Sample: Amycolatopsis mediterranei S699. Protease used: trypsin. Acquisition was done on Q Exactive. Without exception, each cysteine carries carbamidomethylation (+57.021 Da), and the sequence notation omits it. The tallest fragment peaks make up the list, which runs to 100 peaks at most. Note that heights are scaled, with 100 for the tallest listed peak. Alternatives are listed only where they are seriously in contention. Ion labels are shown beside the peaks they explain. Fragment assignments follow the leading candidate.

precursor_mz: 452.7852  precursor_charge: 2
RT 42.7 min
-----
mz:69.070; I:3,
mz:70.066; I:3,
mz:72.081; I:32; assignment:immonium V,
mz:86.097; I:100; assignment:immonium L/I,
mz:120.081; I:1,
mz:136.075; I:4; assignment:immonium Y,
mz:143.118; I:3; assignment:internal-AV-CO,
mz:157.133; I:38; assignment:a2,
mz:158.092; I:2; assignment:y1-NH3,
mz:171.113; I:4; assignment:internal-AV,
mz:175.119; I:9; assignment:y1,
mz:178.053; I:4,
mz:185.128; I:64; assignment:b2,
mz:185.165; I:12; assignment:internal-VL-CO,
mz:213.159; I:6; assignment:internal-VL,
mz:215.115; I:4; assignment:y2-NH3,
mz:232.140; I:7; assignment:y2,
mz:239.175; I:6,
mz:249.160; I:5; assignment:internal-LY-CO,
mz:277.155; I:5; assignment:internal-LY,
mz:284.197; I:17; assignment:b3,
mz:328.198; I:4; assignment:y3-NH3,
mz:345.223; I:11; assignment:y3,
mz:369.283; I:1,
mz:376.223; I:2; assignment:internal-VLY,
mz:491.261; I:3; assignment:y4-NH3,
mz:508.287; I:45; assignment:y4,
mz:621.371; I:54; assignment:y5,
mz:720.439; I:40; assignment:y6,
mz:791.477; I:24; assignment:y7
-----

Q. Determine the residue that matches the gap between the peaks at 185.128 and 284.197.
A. A residue mass of 99.068, that of valine (V), matches the observed gap of 99.069.

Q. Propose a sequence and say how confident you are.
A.
  IAVLYLGR (high, 99%)

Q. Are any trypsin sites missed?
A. No, none.